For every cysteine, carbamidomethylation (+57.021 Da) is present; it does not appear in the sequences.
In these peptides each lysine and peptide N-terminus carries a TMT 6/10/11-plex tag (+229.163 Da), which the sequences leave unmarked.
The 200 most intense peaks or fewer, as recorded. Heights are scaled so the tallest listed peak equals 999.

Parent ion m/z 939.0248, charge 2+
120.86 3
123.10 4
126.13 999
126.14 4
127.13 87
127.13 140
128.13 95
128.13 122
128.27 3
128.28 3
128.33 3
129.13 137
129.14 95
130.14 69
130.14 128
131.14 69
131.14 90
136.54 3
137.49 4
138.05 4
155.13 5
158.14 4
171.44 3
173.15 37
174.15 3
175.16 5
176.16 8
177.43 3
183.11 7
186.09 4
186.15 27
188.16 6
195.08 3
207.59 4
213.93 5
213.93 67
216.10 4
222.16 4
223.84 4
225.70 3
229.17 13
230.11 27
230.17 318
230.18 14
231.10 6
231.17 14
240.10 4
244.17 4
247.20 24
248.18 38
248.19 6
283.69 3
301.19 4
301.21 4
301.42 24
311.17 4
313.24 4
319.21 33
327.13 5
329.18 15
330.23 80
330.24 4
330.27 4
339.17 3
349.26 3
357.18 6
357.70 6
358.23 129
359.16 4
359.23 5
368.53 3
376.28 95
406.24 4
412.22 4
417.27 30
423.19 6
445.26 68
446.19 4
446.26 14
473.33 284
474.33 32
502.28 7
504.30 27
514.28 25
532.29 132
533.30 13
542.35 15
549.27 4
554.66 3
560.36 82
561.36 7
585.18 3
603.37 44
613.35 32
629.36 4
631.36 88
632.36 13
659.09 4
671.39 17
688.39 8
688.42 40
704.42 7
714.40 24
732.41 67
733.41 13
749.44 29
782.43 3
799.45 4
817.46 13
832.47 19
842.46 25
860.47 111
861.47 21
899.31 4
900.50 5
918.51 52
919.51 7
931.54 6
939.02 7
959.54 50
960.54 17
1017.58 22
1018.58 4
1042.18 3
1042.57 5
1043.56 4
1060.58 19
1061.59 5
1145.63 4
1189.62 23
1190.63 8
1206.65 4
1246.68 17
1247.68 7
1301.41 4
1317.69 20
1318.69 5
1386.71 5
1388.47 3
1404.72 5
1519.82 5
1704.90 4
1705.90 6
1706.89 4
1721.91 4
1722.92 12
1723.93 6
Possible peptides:
#1 QSSVTQVTEQSPK: 99%
Elemental formula: C74[13C]8H139N19[15N]2O28 | Theoretical neutral mass: 1876.0308 Da | Intensity explained: 88% | Neutral mass: 1876.035 Da | Stretches of unproven order: none
Fragment ions:
  126.13 reporter ion
  126.14 reporter ion
  127.13 reporter ion
  127.13 reporter ion
  128.13 reporter ion
  128.13 reporter ion
  129.13 reporter ion
  129.14 reporter ion
  130.14 reporter ion
  130.14 reporter ion
  131.14 reporter ion
  131.14 reporter ion
  216.10 QS internal
  230.11 TQ internal
  230.17 whole tag
  231.10 TE internal
  231.17 whole tag M+1
  311.17 VTQ-H2O internal
  329.18 VTQ internal
  330.23 a1
  358.23 b1
  359.16 TEQ internal
  359.23 b1 M+1
  376.28 y1
  417.27 a2
  445.26 b2
  446.19 TEQS internal
  446.26 b2 M+1
  473.33 y2
  474.33 y2 M+1
  504.30 a3
  514.28 b3-H2O
  532.29 b3
  533.30 b3 M+1
  542.35 y3-H2O
  560.36 y3
  561.36 y3 M+1
  603.37 a4
  613.35 b4-H2O
  631.36 b4
  632.36 b4 M+1
  671.39 y4-NH3
  688.42 y4
  704.42 a5
  714.40 b5-H2O
  732.41 b5
  733.41 b5 M+1
  799.45 y5-H2O
  817.46 y5
  832.47 a6
  842.46 b6-H2O
  860.47 b6
  861.47 b6 M+1
  900.50 y6-H2O
  918.51 y6
  919.51 y6 M+1
  931.54 a7
  939.02 prec^2
  959.54 b7
  960.54 b7 M+1
  1017.58 y7
  1018.58 y7 M+1
  1042.57 b8-H2O
  1043.56 b8-NH3
  1060.58 b8
  1061.59 b8 M+1
  1145.63 y8
  1189.62 b9
  1190.63 b9 M+1
  1246.68 y9
  1247.68 y9 M+1
  1317.69 b10
  1318.69 b10 M+1
  1386.71 b11-H2O
  1404.72 b11
  1519.82 y12

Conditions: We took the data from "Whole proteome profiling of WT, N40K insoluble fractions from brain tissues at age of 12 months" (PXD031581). Organism of origin: Mus musculus. The protein sample was treated with trypsin for digestion. These are HCD spectra acquired on Q Exactive HF.